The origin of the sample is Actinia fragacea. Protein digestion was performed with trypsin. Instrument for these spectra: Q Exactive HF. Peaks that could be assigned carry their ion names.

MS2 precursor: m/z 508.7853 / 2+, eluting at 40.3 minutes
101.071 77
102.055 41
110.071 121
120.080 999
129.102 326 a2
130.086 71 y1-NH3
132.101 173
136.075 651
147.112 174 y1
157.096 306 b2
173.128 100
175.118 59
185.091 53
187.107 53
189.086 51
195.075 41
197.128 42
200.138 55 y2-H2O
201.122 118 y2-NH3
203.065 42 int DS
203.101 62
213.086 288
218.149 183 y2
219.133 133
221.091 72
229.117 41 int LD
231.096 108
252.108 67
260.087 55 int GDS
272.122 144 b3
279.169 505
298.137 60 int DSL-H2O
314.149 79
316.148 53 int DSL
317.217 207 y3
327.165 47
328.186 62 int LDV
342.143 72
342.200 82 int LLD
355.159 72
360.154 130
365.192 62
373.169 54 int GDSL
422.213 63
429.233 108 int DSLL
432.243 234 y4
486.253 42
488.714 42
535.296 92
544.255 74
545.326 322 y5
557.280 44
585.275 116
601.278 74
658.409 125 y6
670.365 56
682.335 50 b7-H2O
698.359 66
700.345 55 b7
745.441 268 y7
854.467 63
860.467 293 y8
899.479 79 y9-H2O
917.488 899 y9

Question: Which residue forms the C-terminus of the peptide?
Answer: K, lysine.

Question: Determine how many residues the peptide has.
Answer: 10 residues long.

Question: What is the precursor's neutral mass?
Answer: Taking the proton mass 1.00728 off the m/z and then multiplying by 2 gives 1015.556 Da.

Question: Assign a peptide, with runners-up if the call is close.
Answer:
1. VGDSLLDVAK (0.99)

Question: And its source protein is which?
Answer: Adrenodoxin-like (LOC116304537, A0A6P8IVI2, Actinia tenebrosa), residues 73 to 82.